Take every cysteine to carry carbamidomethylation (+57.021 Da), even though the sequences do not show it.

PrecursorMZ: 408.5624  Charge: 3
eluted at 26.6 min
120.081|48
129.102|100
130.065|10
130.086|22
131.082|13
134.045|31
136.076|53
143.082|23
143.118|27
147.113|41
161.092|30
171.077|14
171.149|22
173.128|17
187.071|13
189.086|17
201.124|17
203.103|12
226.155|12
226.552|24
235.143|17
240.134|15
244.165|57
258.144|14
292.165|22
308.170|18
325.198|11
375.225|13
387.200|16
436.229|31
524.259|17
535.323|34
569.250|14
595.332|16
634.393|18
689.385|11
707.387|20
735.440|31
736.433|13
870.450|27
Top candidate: HGIQVSQVVEK - 0.99
Monoisotopic mass: 1222.6670 Da
Explained intensity: 27%
From protein: Universal bacterial protein YeaZ (Ferpe_1489, H9UDG5)
Taxon: Fervidobacterium pennivorans
Marked peaks:
ion	m/z
y1	147.113
y3	375.225
y6	689.385
b3	308.170
b4	436.229
y1-18	129.102
y1-17	130.086
y2-18	258.144
y2-17^2	130.065

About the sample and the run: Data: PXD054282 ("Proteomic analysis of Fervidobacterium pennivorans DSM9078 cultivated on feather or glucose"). The biological material was derived from Fervidobacterium pennivorans DSM 9078. Proteins were subjected to digestion with trypsin. Mass spectrometer used: Orbitrap Exploris 480.